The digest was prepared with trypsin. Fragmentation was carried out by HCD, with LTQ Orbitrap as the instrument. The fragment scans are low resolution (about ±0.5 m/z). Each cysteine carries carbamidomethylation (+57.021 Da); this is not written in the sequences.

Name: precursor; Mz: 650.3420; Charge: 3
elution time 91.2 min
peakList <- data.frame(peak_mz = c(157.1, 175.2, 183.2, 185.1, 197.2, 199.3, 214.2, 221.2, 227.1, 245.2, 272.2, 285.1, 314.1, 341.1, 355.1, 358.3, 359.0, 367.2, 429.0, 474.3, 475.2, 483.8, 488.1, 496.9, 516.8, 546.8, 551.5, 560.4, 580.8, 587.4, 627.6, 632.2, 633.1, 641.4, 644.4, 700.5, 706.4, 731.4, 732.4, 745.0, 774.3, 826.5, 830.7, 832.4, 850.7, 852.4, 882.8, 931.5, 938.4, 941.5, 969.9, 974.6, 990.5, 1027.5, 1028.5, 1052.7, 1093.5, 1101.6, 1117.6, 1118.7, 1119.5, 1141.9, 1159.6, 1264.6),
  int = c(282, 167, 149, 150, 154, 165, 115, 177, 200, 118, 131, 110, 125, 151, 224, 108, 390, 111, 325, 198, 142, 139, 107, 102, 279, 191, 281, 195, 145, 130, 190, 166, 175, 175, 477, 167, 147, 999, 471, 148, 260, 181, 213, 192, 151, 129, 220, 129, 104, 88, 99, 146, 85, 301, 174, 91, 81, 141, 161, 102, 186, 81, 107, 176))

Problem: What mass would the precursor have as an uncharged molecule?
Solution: The m/z less the proton mass (1.00728), all multiplied by 3, is 1948.004 Da.

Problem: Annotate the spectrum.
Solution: a(2) or y(1)-18 (157.1), y(1) (175.2), b(2) (185.1), y(4) (474.3), b(10)(2+) (560.4), y(5) (587.4), y(12)(2+) (633.1), y(6) (644.4), y(7) (731.4), y(7) isotope (732.4), y(14)(2+) (745.0), y(15)(2+) (826.5), b(7) (832.4), y(16)(2+) (882.8), y(9) or y(17)(2+) (931.5), y(11) (1117.6), y(11) isotope (1118.7), b(10) (1119.5), y(12) (1264.6)

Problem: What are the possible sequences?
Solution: SPIYSHFGETVSGLSVIR (prob. 99%)